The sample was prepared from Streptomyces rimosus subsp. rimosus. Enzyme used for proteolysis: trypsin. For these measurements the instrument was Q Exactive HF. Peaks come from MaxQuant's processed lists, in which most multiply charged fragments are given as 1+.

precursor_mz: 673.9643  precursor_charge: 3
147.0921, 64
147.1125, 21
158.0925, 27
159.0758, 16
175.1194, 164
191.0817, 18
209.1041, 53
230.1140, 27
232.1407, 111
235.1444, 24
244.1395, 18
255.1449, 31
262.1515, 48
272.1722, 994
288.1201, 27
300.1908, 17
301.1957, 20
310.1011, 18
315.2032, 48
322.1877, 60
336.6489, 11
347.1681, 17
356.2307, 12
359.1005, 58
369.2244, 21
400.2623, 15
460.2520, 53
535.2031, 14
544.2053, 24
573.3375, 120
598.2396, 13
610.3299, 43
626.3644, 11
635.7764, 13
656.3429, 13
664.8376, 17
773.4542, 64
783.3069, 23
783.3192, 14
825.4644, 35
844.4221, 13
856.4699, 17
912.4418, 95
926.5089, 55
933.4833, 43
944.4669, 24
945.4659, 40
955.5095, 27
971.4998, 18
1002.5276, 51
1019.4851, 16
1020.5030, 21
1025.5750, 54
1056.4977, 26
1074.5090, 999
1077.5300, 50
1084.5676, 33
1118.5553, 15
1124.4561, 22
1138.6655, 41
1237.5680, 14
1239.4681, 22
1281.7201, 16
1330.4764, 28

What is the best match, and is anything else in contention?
{"KGC(+57.02)DHGQC(+57.02)GSC(+57.02)TVLLDGR": "near certain, 99%"}

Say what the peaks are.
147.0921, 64 n/a
147.1125, 21 n/a
158.0925, 27 y1-NH3
159.0758, 16 n/a
175.1194, 164 y1
191.0817, 18 n/a
209.1041, 53 n/a
230.1140, 27 n/a
232.1407, 111 y2
235.1444, 24 n/a
244.1395, 18 n/a
255.1449, 31 n/a
262.1515, 48 n/a
272.1722, 994 n/a
288.1201, 27 n/a
300.1908, 17 n/a
301.1957, 20 n/a
310.1011, 18 n/a
315.2032, 48 n/a
322.1877, 60 n/a
336.6489, 11 n/a
347.1681, 17 y3
356.2307, 12 n/a
359.1005, 58 n/a
369.2244, 21 n/a
400.2623, 15 n/a
460.2520, 53 y4
535.2031, 14 b10-H2O^2
544.2053, 24 b10^2
573.3375, 120 y5
598.2396, 13 b5
610.3299, 43 n/a
626.3644, 11 n/a
635.7764, 13 n/a
656.3429, 13 n/a
664.8376, 17 n/a
773.4542, 64 y7
783.3069, 23 n/a
783.3192, 14 b7
825.4644, 35 n/a
844.4221, 13 n/a
856.4699, 17 n/a
912.4418, 95 n/a
926.5089, 55 n/a
933.4833, 43 y8
944.4669, 24 n/a
945.4659, 40 n/a
955.5095, 27 n/a
971.4998, 18 n/a
1002.5276, 51 n/a
1019.4851, 16 n/a
1020.5030, 21 y9
1025.5750, 54 n/a
1056.4977, 26 n/a
1074.5090, 999 n/a
1077.5300, 50 y10
1084.5676, 33 n/a
1118.5553, 15 n/a
1124.4561, 22 n/a
1138.6655, 41 n/a
1237.5680, 14 y11
1239.4681, 22 n/a
1281.7201, 16 n/a
1330.4764, 28 b12-H2O

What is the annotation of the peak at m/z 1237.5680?
m/z 1237.5680 corresponds to y11, i.e. the last 11 residues (CGSCTVLLDGR), charge 1+.

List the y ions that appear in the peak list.
y1, y2, y3, y4, y5, y7, y8, y9, y10 and y11.